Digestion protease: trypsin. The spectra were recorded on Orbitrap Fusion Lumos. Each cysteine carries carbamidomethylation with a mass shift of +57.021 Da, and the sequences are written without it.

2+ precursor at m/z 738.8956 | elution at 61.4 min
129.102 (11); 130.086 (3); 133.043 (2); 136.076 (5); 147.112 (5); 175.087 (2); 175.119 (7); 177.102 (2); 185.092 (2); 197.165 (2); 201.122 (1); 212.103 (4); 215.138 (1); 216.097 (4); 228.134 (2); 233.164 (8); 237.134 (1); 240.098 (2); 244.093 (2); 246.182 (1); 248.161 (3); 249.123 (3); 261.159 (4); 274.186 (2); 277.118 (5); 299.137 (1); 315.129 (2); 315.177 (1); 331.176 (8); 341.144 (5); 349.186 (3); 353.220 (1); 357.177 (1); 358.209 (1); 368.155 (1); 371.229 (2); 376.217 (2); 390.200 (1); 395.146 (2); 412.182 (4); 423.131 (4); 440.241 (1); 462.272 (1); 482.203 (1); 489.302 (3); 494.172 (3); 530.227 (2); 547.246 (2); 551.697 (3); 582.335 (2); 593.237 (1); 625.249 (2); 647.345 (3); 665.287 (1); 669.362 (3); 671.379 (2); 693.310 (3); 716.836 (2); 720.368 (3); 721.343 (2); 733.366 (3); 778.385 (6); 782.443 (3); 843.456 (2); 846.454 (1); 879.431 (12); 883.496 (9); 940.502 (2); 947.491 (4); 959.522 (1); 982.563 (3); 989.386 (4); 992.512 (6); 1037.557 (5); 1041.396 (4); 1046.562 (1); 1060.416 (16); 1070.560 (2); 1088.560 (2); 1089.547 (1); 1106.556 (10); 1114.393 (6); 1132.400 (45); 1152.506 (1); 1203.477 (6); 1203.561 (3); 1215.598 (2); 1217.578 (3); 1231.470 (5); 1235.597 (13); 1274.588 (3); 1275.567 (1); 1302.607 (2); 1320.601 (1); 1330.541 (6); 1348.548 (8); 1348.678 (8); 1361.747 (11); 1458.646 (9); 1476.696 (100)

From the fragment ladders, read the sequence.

A precursor at m/z 738.8956 with charge 2+ means a neutral mass of 1475.777 Da.

y ions: C-terminus first, starting mass water plus a proton (19.018):
y1 175.119: +156.101 = R
y3 349.186: +174.067 = perhaps S + S
y 647.345: +298.159 = residues left unassigned
y 778.385: +131.040 = M
y 879.431: +101.046 = T
y 992.512: +113.081 = L/I
y 1106.556: +114.044 = N
y 1235.597: +129.041 = E
y 1348.678: +113.081 = L/I
MH+ exceeds the last y ion by 128.11, corresponding to K

These steps get as far as KLENLTM[298.159][174.067]R, leaving the gaps open. Mass does not tell L from I, so L stands for either.

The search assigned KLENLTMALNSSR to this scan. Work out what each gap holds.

ALN weighs 298.164, for the gap of 298.159.
SS weighs 174.064, for the gap of 174.067.
Its calculated mass is 1475.777 Da, and the precursor gives 1475.777.

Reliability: 0.99
Labelled peaks: 175.119 -> y1 | 331.176 -> y3-H2O | 349.186 -> y3 | 353.220 -> b3-H2O | 371.229 -> b3 | 647.345 -> y6 | 778.385 -> y7 | 879.431 -> y8 | 992.512 -> y9 | 1088.560 -> y10-H2O | 1089.547 -> y10-NH3 | 1106.556 -> y10 | 1217.578 -> y11-H2O | 1235.597 -> y11 | 1348.678 -> y12